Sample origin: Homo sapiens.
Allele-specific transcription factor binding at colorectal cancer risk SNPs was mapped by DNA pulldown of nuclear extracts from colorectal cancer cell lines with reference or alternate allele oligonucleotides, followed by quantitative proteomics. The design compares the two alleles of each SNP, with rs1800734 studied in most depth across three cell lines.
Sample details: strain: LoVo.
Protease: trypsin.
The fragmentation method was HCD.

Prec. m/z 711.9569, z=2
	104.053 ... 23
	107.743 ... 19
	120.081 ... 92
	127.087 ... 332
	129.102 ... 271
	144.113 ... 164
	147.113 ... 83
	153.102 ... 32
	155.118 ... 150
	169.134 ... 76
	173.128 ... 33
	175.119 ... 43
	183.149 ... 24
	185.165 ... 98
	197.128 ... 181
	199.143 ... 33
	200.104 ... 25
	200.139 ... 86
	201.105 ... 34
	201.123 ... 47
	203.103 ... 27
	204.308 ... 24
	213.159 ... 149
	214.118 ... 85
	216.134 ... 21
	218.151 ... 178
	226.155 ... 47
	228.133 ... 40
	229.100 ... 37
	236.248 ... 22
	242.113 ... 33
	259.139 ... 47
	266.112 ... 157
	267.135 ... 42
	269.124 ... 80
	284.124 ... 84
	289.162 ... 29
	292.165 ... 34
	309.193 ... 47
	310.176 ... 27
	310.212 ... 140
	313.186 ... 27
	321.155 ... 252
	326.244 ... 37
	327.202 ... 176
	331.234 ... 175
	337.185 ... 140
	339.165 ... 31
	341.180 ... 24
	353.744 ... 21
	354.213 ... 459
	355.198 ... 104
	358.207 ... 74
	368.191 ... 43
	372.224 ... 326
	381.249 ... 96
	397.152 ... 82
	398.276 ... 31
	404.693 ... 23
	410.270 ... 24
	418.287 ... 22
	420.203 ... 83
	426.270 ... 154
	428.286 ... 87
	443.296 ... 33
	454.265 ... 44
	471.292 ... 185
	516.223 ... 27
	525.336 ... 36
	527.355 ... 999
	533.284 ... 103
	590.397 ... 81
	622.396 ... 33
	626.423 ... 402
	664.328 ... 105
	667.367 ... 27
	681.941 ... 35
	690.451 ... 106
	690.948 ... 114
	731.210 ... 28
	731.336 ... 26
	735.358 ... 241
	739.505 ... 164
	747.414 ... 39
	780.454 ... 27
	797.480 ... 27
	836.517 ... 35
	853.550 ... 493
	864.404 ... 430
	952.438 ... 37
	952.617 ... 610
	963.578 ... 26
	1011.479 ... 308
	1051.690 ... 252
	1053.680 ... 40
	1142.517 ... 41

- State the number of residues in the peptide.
  Residues: 13.

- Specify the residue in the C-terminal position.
  Lysine, i.e. K.

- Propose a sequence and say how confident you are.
  [Carbamyl]-LSKVVNIVPVIAK (strong, 95%)

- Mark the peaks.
  - a1, 129.102
- y1, 147.113
- VP-CO internal, 169.134
- IV-CO internal, 185.165
- VP internal, 197.128
- VV internal, 199.143
- y2-H2O, 200.139
- y2-NH3, 201.123
- IV internal, 213.159
- VN internal, 214.118
- a2, 216.134
- y2, 218.151
- NI internal, 228.133
- IVP internal, 310.212
- VVN internal, 313.186
- VNI internal, 327.202
- y3, 331.234
- b3-H2O, 354.213
- b3-NH3, 355.198
- b3, 372.224
- PVIA internal, 381.249
- VVNI internal, 426.270
- a4, 443.296
- b4-NH3, 454.265
- b4, 471.292
- y5, 527.355
- y11²⁺, 590.397
- y6, 626.423
- y7, 739.505
- b7-NH3, 780.454
- b7, 797.480
- y8-NH3, 836.517
- y8, 853.550
- y9, 952.617
- y10, 1051.690

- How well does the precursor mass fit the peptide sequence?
  Calculated m/z: 711.9558; error: +1.6 ppm.